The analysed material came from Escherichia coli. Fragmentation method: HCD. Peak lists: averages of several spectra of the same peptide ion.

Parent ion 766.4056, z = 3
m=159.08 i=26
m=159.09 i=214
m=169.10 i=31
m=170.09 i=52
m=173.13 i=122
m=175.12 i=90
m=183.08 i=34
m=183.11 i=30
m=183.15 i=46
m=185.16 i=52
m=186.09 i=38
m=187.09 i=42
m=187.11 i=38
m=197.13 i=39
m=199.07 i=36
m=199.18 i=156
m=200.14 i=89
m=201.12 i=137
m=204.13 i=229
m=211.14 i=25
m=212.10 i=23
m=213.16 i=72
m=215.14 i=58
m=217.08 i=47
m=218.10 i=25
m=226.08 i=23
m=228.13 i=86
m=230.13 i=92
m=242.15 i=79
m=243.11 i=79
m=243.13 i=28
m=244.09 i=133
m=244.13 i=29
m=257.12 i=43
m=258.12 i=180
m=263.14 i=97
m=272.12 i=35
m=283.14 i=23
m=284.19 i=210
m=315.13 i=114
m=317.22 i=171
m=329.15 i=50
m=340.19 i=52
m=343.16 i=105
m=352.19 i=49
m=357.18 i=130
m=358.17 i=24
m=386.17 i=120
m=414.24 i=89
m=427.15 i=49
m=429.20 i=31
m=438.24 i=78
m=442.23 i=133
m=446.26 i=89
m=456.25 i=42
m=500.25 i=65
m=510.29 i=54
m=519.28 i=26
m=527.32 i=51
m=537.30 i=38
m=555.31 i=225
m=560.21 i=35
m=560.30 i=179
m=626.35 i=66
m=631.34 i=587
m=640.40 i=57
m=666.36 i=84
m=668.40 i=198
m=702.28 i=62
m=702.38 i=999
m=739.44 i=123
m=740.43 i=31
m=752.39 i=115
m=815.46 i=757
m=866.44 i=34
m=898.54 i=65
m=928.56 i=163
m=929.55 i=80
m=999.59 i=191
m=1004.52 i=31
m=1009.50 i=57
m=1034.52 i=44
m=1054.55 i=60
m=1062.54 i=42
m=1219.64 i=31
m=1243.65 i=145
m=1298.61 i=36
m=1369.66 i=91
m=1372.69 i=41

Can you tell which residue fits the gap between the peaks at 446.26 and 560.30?
The match is asparagine (N): gap 114.04, residue mass 114.04.

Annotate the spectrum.
204.13 = y2 +GK | 317.22 = y3 +L | 446.26 = y4 +E | 560.30 = y5 +N | 631.34 = y6 +A | 702.38 = y7 +A | 815.46 = y8 +L | 999.59 = y10 +AL | 1243.65 = y12 +N(+0.98)E | 1372.69 = y13 +E | 228.13 = b3 +GIG | 343.16 = b4 +D | 442.23 = b5 +V | 555.31 = b6 +L | 668.40 = b7 +I | 739.44 = b8 +A | 1054.55 = b10 +WE | 1298.61 = b12 +N(+0.98)E | 1369.66 = b13 +A | 187.11 = y2-NH3 | 537.30 = b6-H2O | 200.14 = a3 | 414.24 = a5 | 527.32 = a6 | 640.40 = a7 | 185.16 = VL-CO internal | 186.09 = AN internal | 213.16 = VL internal | 215.14 = EL-CO internal | 226.08 = NE-H2O internal | 230.13 = AW-CO internal | 243.13 = EL internal | 244.09 = NE internal | 257.12 = AAN internal | 258.12 = AW internal | 272.12 = GDV internal | 315.13 = ANE internal | 357.18 = NEL internal | 386.17 = AANE internal | 429.20 = N(+0.98)EAL internal | 500.25 = IAWE internal | 159.09 = imm(W) | 740.43 = b8 M+1

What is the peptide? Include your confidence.
GIGDVLIAWEN(+0.98)EALLAANELGK, probability 99%

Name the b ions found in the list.
b3, b4, b5, b6, b7, b8, b10, b12 and b13.

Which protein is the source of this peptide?
Sulfate-binding protein (sbp, P0AG78), residues 203 to 224.

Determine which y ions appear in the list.
y2, y3, y4, y5, y6, y7, y8, y10, y12 and y13.

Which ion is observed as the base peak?
Ion: y7. m/z: 702.38. Corresponds to the last 7 residues (AANELGK), charge 1+.